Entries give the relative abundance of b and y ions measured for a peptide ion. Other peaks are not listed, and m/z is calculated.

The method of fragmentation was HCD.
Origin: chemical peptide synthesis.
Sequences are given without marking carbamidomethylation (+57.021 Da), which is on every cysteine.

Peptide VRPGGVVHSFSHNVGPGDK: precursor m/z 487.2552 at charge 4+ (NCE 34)
{147.1128, 41} <y1+>
{208.6106, 4} <y4++>
{234.1399, 1} <b5++>
{256.1768, 14} <b2+>
{262.1397, 13} <y2+>
{283.6741, 2} <b6++>
{319.1612, 10} <y3+>
{333.2083, 1} <b7++>
{375.2051, 1} <b11+++>
{401.7378, 22} <b8++>
{410.2510, 2} <b4+>
{416.2140, 44} <y4+>
{420.8914, 29} <b12+++>
{427.8705, 14} <y12+++>
{445.2538, 23} <b9++>
{455.7225, 8} <y9++>
{458.9057, 76} <b13+++>
{460.8933, 1} <y13+++>
{467.2725, 28} <b5+>
{473.2354, 100} <y5+>
{491.9285, 7} <b14+++>
{510.9357, 9} <b15+++>
{518.7880, 10} <b10++>
{529.2567, 4} <y10++>
{562.3040, 39} <b11++>
{566.3409, 67} <b6+>
{572.3038, 31} <y6+>
{572.7727, 24} <y11++>
{600.6360, 4} <b18+++>
{630.8334, 22} <b12++>
{641.3022, 16} <y12++>
{665.4093, 57} <b7+>
{686.3468, 19} <y7+>
{687.8549, 20} <b13++>
{737.3891, 4} <b14++>
{765.8998, 6} <b15++>
{802.4683, 4} <b8+>
{823.4057, 3} <y8+>
{910.4377, 5} <y9+>
{1036.5687, 3} <b10+>
{1057.5061, 2} <y10+>
{1123.6007, 5} <b11+>
{1144.5382, 3} <y11+>

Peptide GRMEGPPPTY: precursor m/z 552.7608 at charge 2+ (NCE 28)
{182.0812, 23} <y1+>
{214.1299, 2} <b2+>
{266.1208, 2} <b5++>
{283.1288, 2} <y2+>
{314.6472, 51} <b6++>
{345.1703, 2} <b3+>
{363.1736, 100} <b7++>
{380.1816, 12} <y3+>
{411.7000, 17} <b8++>
{462.2238, 23} <b9++>
{474.2129, 12} <b4+>
{477.2344, 27} <y4+>
{531.2344, 40} <b5+>
{574.2871, 6} <y5+>
{628.2872, 49} <b6+>
{631.3086, 2} <y6+>
{725.3399, 20} <b7+>
{923.4404, 24} <b9+>

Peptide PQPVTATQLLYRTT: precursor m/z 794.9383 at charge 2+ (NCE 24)
{226.1186, 100} <b2+>
{323.1714, 2} <b3+>
{377.2143, 5} <y3+>
{422.2398, 7} <b4+>
{523.2875, 2} <b5+>
{540.2776, 5} <y4+>
{594.3246, 2} <b6+>
{653.3617, 3} <y5+>
{682.3826, 26} <y12++>
{684.8853, 4} <b12++>
{735.4092, 3} <b13++>
{746.4119, 2} <y13++>
{766.4457, 2} <y6+>
{894.5043, 2} <y7+>
{995.5520, 3} <y8+>
{1066.5891, 3} <y9+>
{1167.6368, 7} <y10+>
{1266.7052, 1} <y11+>
{1363.7579, 47} <y12+>

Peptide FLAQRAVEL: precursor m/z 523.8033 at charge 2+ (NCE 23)
{132.1019, 7} <y1+>
{261.1598, 23} <b2+>
{332.1969, 4} <b3+>
{344.2005, 2} <b6++>
{360.2129, 1} <y3+>
{393.7347, 7} <b7++>
{450.2691, 2} <y8++>
{458.2560, 23} <b8++>
{587.3511, 4} <y5+>
{616.3566, 2} <b5+>
{687.3937, 5} <b6+>
{715.4097, 10} <y6+>
{786.4621, 100} <b7+>
{899.5309, 6} <y8+>
{915.5047, 16} <b8+>

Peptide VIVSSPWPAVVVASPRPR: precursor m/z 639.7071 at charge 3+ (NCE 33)
{175.1190, 1} <y1+>
{213.1598, 48} <b2+>
{272.1717, 4} <y2+>
{312.2282, 7} <b3+>
{399.2602, 1} <b4+>
{525.3256, 2} <y4+>
{526.3222, 2} <y10++>
{574.8486, 61} <y11++>
{612.3576, 3} <y5+>
{667.8882, 11} <y12++>
{683.3947, 4} <y6+>
{716.4146, 75} <y13++>
{759.9306, 31} <y14++>
{782.4631, 6} <y7+>
{803.4467, 73} <y15++>
{852.9808, 100} <y16++>
{881.5316, 7} <y8+>
{909.5229, 5} <y17++>
{980.6000, 2} <y9+>
{1051.6371, 3} <y10+>
{1148.6898, 18} <y11+>

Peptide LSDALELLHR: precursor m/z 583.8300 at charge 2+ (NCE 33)
{175.1190, 41} <y1+>
{201.1234, 31} <b2+>
{312.1779, 41} <y2+>
{316.1503, 50} <b3+>
{334.1979, 3} <y5++>
{387.1874, 42} <b4+>
{390.7400, 11} <y6++>
{425.2619, 43} <y3+>
{426.2585, 22} <y7++>
{483.7720, 20} <y8++>
{500.2715, 6} <b5+>
{527.2880, 39} <y9++>
{538.3460, 62} <y4+>
{629.3141, 8} <b6+>
{667.3886, 100} <y5+>
{742.3981, 4} <b7+>
{780.4727, 60} <y6+>
{851.5098, 34} <y7+>
{966.5367, 54} <y8+>
{1053.5687, 44} <y9+>

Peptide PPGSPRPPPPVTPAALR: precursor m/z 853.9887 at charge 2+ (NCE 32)
{175.1190, 49} <y1+>
{195.1128, 6} <b2+>
{252.1343, 2} <b3+>
{288.2030, 2} <y2+>
{339.1663, 13} <b4+>
{359.2401, 3} <y3+>
{436.2191, 3} <b5+>
{442.2429, 4} <b9++>
{461.2794, 5} <y9++>
{509.8058, 3} <y10++>
{527.3300, 7} <y5+>
{540.3035, 5} <b11++>
{558.3322, 17} <y11++>
{590.8273, 9} <b12++>
{592.3202, 54} <b6+>
{674.8723, 13} <b14++>
{684.9092, 18} <y13++>
{710.3908, 14} <b15++>
{728.4252, 5} <y14++>
{756.9359, 12} <y15++>
{766.9328, 8} <b16++>
{805.4623, 8} <y16++>
{824.4988, 13} <y8+>
{921.5516, 7} <y9+>
{1018.6044, 10} <y10+>
{1079.5996, 8} <b11+>
{1115.6571, 100} <y11+>
{1180.6473, 11} <b12+>
{1532.8584, 13} <b16+>

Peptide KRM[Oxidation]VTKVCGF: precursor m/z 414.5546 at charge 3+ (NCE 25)
{166.0863, 100} <y1+>
{216.6230, 2} <b3++>
{223.1077, 40} <y2+>
{266.1572, 5} <b4++>
{285.2033, 1} <b2+>
{316.6811, 2} <b5++>
{380.7285, 8} <b6++>
{383.1384, 13} <y3+>
{430.2628, 18} <b7++>
{432.2387, 2} <b3+>
{479.2303, 2} <y8++>
{482.2068, 2} <y4+>
{510.2781, 34} <b8++>
{538.7888, 90} <b9++>
{557.2808, 21} <y9++>
{610.3018, 16} <y5+>
{632.3549, 4} <b5+>
{711.3494, 17} <y6+>
{760.4498, 1} <b6+>
{810.4178, 3} <y7+>
{859.5182, 1} <b7+>

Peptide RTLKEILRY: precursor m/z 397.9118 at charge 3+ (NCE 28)
{182.0812, 7} <y1+>
{250.1712, 5} <b4++>
{258.1561, 16} <b2+>
{282.6788, 5} <y4++>
{314.6925, 57} <b5++>
{338.1823, 26} <y2+>
{371.2401, 100} <b3+>
{411.2476, 7} <y6++>
{451.2664, 90} <y3+>
{499.3351, 55} <b4+>
{505.8271, 2} <b8++>
{564.3504, 81} <y4+>
{628.3777, 17} <b5+>
{693.3930, 69} <y5+>
{821.4880, 3} <y6+>

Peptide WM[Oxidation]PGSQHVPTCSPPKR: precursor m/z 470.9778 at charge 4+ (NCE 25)
{175.1190, 2} <y1+>
{249.1634, 1} <y4++>
{334.1220, 17} <b2+>
{400.2667, 4} <y3+>
{420.6765, 8} <b7++>
{471.7449, 70} <y8++>
{484.2455, 5} <y13+++>
{497.3195, 11} <y4+>
{516.5964, 100} <y14+++>
{521.2791, 6} <y9++>
{565.6082, 8} <y15+++>
{584.3515, 6} <y5+>
{589.8086, 2} <y10++>
{697.3539, 2} <y12++>
{725.8646, 4} <y13++>
{744.3821, 6} <y6+>
{845.4298, 4} <y7+>
{942.4825, 8} <y8+>

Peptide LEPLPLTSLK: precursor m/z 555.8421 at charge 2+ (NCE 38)
{147.1128, 6} <y1+>
{243.1339, 20} <b2+>
{260.1969, 3} <y2+>
{329.7103, 19} <y6++>
{340.1867, 2} <b3+>
{347.2289, 9} <y3+>
{386.2524, 1} <y7++>
{434.7787, 1} <y8++>
{448.2766, 19} <y4+>
{561.3607, 7} <y5+>
{658.4134, 100} <y6+>
{771.4974, 7} <y7+>
{868.5502, 20} <y8+>

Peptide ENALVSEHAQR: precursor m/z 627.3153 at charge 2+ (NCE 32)
{175.1190, 7} <y1+>
{244.0928, 21} <b2+>
{303.1775, 5} <y2+>
{315.1299, 50} <b3+>
{364.1777, 6} <y6++>
{374.2146, 11} <y3+>
{413.7119, 9} <y7++>
{428.2140, 13} <b4+>
{470.2540, 8} <y8++>
{505.7725, 10} <y9++>
{511.2736, 24} <y4+>
{527.2824, 3} <b5+>
{562.7940, 3} <y10++>
{640.3162, 14} <y5+>
{727.3482, 100} <y6+>
{826.4166, 74} <y7+>
{939.5007, 24} <y8+>
{1010.5378, 13} <y9+>

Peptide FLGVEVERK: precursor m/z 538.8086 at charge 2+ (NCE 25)
{147.1128, 2} <y1+>
{261.1598, 30} <b2+>
{303.2139, 8} <y2+>
{318.1812, 15} <b3+>
{330.6874, 1} <y5++>
{380.2216, 2} <y6++>
{408.7323, 42} <y7++>
{417.2496, 6} <b4+>
{432.2565, 3} <y3+>
{465.2744, 24} <y8++>
{531.3250, 11} <y4+>
{546.2922, 3} <b5+>
{645.3607, 1} <b6+>
{660.3675, 39} <y5+>
{759.4359, 8} <y6+>
{774.4033, 3} <b7+>
{816.4574, 100} <y7+>
{929.5414, 5} <y8+>
{930.5043, 3} <b8+>